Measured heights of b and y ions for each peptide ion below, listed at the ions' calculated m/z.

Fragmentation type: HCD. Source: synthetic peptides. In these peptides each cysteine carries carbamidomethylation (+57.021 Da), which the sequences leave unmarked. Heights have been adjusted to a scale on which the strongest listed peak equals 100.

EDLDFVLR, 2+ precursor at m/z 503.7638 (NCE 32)
175.119 31 y1+
245.077 26 b2+
267.674 1 y4++
288.203 48 y2+
358.161 1 b3+
387.271 53 y3+
473.188 1 b4+
534.340 92 y4+
649.367 100 y5+
762.451 34 y6+
877.478 10 y7+

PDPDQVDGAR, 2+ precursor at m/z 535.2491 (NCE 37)
175.119 13 y1+
213.087 53 b2+
246.156 2 y2+
303.178 72 y3+
418.204 26 y4+
425.167 2 b4+
429.209 30 y8++
486.723 2 y9++
517.273 28 y5+
645.331 58 y6+
760.358 55 y7+
857.411 100 y8+
972.438 13 y9+

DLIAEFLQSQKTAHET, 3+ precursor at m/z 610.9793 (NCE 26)
229.118 37 b2+
342.202 15 b3+
386.167 2 y3+
413.239 4 b4+
451.222 2 y8++
515.252 3 y9++
542.282 1 b5+
558.252 2 y5+
571.794 6 y10++
645.328 15 y11++
686.347 5 y6+
709.849 29 y12++
745.368 100 y13++
801.910 51 y14++
901.437 2 y8+
1029.496 1 y9+

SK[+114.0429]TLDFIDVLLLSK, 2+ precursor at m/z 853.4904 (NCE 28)
147.113 5 y1+
234.145 29 y2+
330.177 67 b2+
347.229 24 y3+
431.225 39 b3+
460.313 19 y4+
544.309 19 b4+
567.295 4 b9++
573.397 16 y5+
623.838 4 b10++
659.336 19 b5+
672.465 11 y6+
680.380 3 b11++
780.438 1 b13++
787.492 27 y7+
806.404 11 b6+
809.974 10 y13++
900.576 25 y8+
919.488 11 b7+
1034.515 6 b8+
1047.645 37 y9+
1133.584 11 b9+
1162.672 55 y10+
1246.668 11 b10+
1275.756 45 y11+
1359.752 14 b11+
1376.804 100 y12+
1472.836 8 b12+
1559.868 1 b13+